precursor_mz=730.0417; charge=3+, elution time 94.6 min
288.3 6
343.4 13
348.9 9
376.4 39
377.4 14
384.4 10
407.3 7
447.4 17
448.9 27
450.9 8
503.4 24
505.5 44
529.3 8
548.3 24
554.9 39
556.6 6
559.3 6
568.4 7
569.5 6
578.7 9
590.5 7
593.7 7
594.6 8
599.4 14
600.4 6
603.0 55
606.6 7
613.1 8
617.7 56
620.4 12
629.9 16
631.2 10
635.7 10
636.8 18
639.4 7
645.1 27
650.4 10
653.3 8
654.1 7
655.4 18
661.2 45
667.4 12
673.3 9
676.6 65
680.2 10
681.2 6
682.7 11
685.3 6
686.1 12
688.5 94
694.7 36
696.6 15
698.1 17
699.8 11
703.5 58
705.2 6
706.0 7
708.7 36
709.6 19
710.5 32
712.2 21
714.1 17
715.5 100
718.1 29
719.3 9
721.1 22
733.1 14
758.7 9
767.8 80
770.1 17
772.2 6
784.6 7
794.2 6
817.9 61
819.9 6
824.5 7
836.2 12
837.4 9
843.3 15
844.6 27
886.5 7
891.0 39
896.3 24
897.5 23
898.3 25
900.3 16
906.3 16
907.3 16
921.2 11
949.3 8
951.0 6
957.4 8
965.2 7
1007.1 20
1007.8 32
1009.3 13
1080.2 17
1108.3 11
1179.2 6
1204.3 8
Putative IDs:
* (+229.16)-IPQQAELVDEDAM(+15.99)SQIR (90%)
Modifications: a TMT 6/10/11-plex tag on the N-terminus and oxidation on M13
Molecular formula: C89[13C]4H155N24[15N]O33S
Calculated mass: 2187.1044 Da
Mass error: -0.5 ppm
Backbone bonds with an ion: 9 of 16
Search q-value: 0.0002
Protein match: Katanin p80 WD40 repeat-containing subunit B1 (KATNB1, Q9BVA0)
Protein's organism: Homo sapiens
Observed mass: 2187.103 Da
Residues the ladder does not order: P2-Q3, A5-L7, D9-A12, S14-Q15
Fragment annotation:
b8²⁺: 554.9
b16²⁺: 1007.8
y4: 503.4
b12²⁺: 770.1
b4: 696.6
b1: 343.4
y5: 650.4
b3: 568.4
y10²⁺: 590.5
b15²⁺: 951.0
y2: 288.3

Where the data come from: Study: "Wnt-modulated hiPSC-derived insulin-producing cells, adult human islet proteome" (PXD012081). The sample material stems from Homo sapiens. The sample: run type: fraction series; material: hiPSC-derived pancreatic endocrine cells and adult pancreatic islets (mixed in TMT pool); extract: basic pH reversed-phase peptide fraction. Digestion was done with trypsin. These are CID spectra acquired on Orbitrap Fusion. Fragments were measured at unit resolution, so match them within 0.5 m/z.